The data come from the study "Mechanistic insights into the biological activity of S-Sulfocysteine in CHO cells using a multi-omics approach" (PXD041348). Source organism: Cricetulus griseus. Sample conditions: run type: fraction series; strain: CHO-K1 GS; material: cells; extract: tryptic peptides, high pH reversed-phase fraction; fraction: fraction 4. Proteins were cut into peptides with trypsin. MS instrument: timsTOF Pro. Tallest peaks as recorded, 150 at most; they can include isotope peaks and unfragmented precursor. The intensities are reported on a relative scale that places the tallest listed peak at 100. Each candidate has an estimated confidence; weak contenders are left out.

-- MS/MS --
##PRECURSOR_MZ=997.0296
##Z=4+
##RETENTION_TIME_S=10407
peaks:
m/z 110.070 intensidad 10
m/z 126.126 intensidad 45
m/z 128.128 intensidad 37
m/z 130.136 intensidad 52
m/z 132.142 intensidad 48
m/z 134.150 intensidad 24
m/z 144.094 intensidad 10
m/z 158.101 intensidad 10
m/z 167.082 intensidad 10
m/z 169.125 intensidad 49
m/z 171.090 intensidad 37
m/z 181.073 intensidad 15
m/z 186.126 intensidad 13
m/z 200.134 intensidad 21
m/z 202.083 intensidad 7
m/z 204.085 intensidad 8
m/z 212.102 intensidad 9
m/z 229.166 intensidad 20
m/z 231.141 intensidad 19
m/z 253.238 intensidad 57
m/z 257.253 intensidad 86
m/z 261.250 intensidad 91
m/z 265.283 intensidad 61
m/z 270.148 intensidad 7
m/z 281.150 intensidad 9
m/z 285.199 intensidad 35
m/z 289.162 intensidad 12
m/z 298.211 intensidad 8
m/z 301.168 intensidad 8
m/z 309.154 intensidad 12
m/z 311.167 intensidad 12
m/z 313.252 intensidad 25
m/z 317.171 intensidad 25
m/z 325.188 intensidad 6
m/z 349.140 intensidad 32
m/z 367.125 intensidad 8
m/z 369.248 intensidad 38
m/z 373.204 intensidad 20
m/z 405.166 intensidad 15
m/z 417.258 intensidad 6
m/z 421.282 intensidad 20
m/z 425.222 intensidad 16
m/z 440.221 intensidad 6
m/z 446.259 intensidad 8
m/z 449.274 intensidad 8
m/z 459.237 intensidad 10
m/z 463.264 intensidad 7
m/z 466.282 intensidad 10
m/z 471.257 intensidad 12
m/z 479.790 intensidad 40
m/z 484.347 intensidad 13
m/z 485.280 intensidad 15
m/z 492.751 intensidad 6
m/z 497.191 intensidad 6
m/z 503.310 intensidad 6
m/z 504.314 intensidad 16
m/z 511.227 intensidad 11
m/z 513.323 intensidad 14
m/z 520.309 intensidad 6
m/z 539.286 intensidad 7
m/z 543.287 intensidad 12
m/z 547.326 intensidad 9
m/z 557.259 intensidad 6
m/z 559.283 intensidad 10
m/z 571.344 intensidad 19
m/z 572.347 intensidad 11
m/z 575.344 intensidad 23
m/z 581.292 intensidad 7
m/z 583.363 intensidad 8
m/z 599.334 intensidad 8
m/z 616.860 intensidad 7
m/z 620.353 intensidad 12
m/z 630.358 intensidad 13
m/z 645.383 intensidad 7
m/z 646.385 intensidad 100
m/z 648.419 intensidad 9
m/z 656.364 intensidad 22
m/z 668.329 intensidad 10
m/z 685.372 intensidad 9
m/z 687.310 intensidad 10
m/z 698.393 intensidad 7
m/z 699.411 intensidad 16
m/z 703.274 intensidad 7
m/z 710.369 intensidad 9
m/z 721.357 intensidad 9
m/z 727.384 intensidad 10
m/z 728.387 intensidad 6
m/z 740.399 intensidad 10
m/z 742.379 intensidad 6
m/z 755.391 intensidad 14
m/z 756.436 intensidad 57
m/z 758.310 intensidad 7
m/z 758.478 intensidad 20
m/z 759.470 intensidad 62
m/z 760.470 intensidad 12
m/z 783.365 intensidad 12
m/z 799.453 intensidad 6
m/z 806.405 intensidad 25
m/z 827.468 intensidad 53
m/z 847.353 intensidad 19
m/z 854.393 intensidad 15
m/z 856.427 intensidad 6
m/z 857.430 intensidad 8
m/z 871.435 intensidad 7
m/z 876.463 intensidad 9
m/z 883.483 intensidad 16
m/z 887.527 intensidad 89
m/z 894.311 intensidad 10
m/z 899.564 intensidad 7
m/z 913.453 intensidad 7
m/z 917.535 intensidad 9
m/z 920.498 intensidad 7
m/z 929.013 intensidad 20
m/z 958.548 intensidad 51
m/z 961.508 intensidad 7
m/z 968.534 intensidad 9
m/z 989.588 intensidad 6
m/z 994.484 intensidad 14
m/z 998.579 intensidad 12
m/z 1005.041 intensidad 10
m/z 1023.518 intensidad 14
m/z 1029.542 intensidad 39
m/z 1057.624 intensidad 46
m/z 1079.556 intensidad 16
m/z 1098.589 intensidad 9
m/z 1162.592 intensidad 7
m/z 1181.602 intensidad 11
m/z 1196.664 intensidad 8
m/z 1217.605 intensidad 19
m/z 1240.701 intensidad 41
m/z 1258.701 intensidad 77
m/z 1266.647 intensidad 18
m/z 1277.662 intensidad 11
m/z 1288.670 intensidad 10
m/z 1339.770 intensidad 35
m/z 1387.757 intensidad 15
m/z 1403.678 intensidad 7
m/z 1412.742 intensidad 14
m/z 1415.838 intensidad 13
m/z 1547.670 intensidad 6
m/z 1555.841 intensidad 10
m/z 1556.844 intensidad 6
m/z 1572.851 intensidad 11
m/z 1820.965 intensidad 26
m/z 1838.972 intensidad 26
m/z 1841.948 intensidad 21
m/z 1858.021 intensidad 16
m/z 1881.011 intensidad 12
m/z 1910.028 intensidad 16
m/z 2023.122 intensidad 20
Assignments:
126.126 reporter ion
128.128 reporter ion
130.136 reporter ion
132.142 reporter ion
134.150 reporter ion
298.211 LAL internal
369.248 LALA internal
504.314 b2
571.344 y5
572.347 y5 13C
575.344 b3
646.385 b4
699.411 y6
756.436 y7
759.470 b5
760.470 b5 13C
827.468 y8
887.527 b6
958.548 b7
1029.542 y10
1057.624 b8
1217.605 y12
1240.701 b10-H2O
1258.701 b10
1288.670 y13
1339.770 b11-H2O
1403.678 y14
1555.841 b13-NH3
1556.844 b13-NH3 13C
1572.851 b13
1838.972 b16-H2O
1910.028 b17-H2O
2023.122 b18-H2O
Interpretation: [+304.2071]-AQAALQAVNSVQSGNLALAASAAAVDAGMAMAGQSPVLR
Conf.: 90%
Other possibilities: -
Molecular formula: C162[13C]7H287N49[15N]2O55S2
Monoisotopic mass: 3984.0846 Da
Precursor error: +1.2 ppm
Backbone bonds with an ion: 17 of 38
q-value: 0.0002